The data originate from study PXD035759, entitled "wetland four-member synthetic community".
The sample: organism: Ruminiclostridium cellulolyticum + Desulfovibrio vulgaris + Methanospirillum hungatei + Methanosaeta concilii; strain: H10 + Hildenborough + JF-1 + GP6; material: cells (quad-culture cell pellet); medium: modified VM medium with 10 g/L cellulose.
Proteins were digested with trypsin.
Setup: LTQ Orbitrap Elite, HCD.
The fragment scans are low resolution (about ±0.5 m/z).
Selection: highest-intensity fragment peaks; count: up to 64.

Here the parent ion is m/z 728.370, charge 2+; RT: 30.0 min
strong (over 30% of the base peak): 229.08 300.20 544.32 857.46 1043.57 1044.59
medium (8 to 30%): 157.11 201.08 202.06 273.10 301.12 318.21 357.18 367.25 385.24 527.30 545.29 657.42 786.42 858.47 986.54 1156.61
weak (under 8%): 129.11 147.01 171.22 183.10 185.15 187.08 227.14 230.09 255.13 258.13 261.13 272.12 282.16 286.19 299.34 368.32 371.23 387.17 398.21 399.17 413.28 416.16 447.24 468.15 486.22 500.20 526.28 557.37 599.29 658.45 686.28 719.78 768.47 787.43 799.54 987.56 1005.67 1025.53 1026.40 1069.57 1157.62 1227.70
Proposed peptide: LDAIGEAELPEGNK (99%)
Elemental formula: C62H102N16O24
Protein: Heat shock protein Hsp90 (Ccel_0492, B8I6I2)
Residues: 48-61
Protein's organism: Ruminiclostridium cellulolyticum
Order not shown by the fragments: L1-D2
Interpreted peaks: 147.01 (y1), 261.13 (y2), 318.21 (y3), 447.24 (y4), 544.32 (y5), 657.42 (y6), 786.42 (y7), 857.46 (y8), 986.54 (y9), 1043.57 (y10), 1156.61 (y11), 1227.70 (y12), 229.08 (b2), 300.20 (b3), 413.28 (b4), 599.29 (b6), 799.54 (b8), 129.11 (y1-18), 526.28 (y5-18), 527.30 (y5-17), 768.47 (y7-18), 1025.53 (y10-18), 282.16 (b3-18), 201.08 (a2), 272.12 (a3), 385.24 (a4), 545.29 (y5 iso1), 658.45 (y6 iso1), 787.43 (y7 iso1), 858.47 (y8 iso1), 987.56 (y9 iso1), 1026.40 (y10-18 iso1), 1044.59 (y10 iso1), 1157.62 (y11 iso1)